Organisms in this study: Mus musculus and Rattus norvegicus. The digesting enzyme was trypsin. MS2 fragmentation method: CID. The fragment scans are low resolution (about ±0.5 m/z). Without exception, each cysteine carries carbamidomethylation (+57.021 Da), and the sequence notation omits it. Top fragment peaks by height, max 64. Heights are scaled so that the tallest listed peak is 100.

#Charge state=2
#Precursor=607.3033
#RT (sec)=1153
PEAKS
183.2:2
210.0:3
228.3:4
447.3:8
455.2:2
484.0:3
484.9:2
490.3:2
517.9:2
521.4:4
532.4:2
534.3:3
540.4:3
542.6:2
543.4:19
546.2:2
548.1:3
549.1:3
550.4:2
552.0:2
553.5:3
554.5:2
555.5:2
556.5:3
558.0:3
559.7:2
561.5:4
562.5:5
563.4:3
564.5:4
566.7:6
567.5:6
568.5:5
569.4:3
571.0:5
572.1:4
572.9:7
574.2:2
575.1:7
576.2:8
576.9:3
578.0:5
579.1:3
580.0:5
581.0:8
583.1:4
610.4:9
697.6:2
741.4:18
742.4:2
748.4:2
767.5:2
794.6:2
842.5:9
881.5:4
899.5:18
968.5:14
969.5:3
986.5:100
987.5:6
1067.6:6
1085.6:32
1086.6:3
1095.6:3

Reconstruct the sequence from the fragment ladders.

Precursor record: m/z 607.3033 | charge 2+ | neutral mass 1212.592 Da.

Starting from water plus a proton (19.018), the y series reads from the C-terminus:
y 447.3: +428.3 = a gap that this step does not resolve
y 610.4: +163.1 = Y
y 741.4: +131.0 = M
y 842.5: +101.1 = T
y 899.5: +57.0 = G
y 986.5: +87.0 = S
y 1085.6: +99.1 = V
How far from the last y ion to MH+? 128.0 = K/Q

b-ion series, N-terminus onward, starting at 1.007 (a proton):
b2 228.3: +227.3 = a gap that may be A + R, or K/Q + V, or L/I + N (this step gives no order)
b 767.5: +539.2 = a gap that this step does not resolve
Delta (MH+ - H2O - last b): 428.1 = a gap that this step does not resolve

So far the sequence reads (K/Q)VSGTMY<428.3>, with masses in place of the unread parts.

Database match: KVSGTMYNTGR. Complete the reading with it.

Gap 428.3 -> NTGR (428.213)
The peptide's calculated mass is 1212.592 Da.

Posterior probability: 99%
Peaks accounted for: 228.3 b_2; 447.3 y_4; 455.2 b_5-18; 543.4 y_10^2; 610.4 y_5; 741.4 y_6; 742.4 y_6 iso1; 767.5 b_7; 842.5 y_7; 899.5 y_8; 968.5 y_9-18; 986.5 y_9; 987.5 y_9 iso1; 1067.6 y_10-18; 1085.6 y_10; 1086.6 y_10 iso1